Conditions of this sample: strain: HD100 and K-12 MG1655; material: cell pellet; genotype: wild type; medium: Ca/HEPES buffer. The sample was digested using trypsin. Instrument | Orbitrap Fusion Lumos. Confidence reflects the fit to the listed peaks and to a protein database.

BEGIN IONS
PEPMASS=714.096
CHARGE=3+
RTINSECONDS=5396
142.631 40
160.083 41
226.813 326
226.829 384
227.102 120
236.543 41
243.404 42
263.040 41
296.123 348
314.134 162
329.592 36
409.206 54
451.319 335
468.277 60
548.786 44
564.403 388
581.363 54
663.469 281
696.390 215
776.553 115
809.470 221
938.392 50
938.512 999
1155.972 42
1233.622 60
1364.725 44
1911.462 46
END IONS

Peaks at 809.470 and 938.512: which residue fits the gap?
Observed 129.042, residue mass 129.043, matched to glutamate (E).

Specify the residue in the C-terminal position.
Lysine [K].

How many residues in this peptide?
Length: 13 residues.

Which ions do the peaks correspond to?
451.319  y1 +K[+304.2071]
564.403  y2 +I
663.469  y3 +V
776.553  y4 +I
468.277  b1 +[+304.2071]-Y
581.363  b2 +L
696.390  b3 +D
809.470  b4 +L
938.512  b5 +E
1364.725  b9
1233.622  b8-H2O
227.102  internal EP
296.123  internal PES-H2O
314.134  internal PES

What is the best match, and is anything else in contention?
  [+304.2071]-YLDLEPESLIVIK[+304.2071] - 99%

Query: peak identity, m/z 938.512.
Ion b5 is the peak at m/z 938.512: the first 5 residues (YLDLE), charge 1+.

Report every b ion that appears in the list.
b1, b2, b3, b4, b5 and b9.